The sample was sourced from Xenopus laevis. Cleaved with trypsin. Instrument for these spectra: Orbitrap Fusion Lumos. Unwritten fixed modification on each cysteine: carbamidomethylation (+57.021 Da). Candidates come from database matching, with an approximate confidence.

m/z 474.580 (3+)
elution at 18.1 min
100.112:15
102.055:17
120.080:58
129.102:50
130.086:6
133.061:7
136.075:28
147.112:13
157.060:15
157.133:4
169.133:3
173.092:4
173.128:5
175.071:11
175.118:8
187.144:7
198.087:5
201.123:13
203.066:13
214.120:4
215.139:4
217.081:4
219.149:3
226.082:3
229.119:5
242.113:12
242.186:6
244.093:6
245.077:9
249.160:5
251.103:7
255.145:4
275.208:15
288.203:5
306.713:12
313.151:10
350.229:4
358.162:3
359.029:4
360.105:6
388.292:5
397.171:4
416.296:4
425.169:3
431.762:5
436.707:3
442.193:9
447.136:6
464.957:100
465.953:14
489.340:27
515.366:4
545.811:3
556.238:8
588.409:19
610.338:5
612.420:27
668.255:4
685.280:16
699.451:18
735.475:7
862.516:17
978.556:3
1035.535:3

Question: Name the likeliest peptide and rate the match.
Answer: SDEDIYSPVLRK
ID confidence: 0.99

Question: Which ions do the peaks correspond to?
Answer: 102.055 imm(E); 129.102 y1-H2O; 130.086 y1-NH3; 136.075 imm(Y); 147.112 y1; 175.071 a2; 203.066 b2; 306.713 y5++; 350.229 y6++; 358.162 internal EDI; 360.105 internal DED; 416.296 y3; 431.762 y7++; 447.136 b4; 515.366 y4; 545.811 y9++; 610.338 y10++; 612.420 y5; 699.451 y6; 862.516 y7

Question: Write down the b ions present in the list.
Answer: b2 and b4.

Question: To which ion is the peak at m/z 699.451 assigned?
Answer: The peak at m/z 699.451 is assigned to y6, which represents the last 6 residues (SPVLRK), charge 1+.

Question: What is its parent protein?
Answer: Nuclear pore complex protein Nup85 (nup85, Q68FJ0), residues 59 to 70 (shared; other genes: 2).